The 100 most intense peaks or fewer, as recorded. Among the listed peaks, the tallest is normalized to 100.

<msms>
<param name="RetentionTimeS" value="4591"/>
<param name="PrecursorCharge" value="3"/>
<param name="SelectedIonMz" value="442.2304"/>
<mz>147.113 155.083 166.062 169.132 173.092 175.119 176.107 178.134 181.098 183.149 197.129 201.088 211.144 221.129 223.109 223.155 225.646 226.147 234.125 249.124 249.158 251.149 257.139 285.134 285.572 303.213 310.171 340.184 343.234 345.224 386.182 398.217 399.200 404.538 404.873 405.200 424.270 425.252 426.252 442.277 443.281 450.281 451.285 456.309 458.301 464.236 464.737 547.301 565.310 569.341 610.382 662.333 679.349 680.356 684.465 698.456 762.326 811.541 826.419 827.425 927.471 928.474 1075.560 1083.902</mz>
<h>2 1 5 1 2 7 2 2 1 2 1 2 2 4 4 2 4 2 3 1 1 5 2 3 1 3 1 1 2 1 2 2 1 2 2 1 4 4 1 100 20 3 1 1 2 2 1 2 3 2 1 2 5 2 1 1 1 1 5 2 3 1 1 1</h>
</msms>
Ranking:
  IHFTFNDFKR, almost certain, 99%
Mods: none | Elemental formula: C63H89N17O15 | Theoretical neutral mass: 1323.6724 Da | Matched intensity: 30% | Precursor neutral mass: 1323.669 Da
What each peak is: 175.12 (y1) | 221.13 (int FT-CO) | 223.16 (a2) | 225.65 (y3++) | 226.15 (y3++ iso1) | 249.12 (int FT) | 251.15 (b2) | 257.14 (int HF-CO) | 285.13 (int HF) | 303.21 (y2) | 340.18 (y5++) | 386.18 (int HFT) | 398.22 (b3) | 404.54 (y9+++) | 404.87 (y9+++ iso1) | 405.20 (y6-NH3++) | 450.28 (y3) | 451.29 (y3 iso1) | 464.24 (y7++) | 464.74 (y7++ iso1) | 547.30 (y4-H2O) | 565.31 (y4) | 662.33 (y5-NH3) | 679.35 (y5) | 680.36 (y5 iso1) | 826.42 (y6) | 827.43 (y6 iso1) | 927.47 (y7) | 928.47 (y7 iso1)

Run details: Material from Mus musculus was analysed. Peptides were produced with trypsin as the protease. Acquisition details: instrument Orbitrap Exploris 480, fragmentation HCD.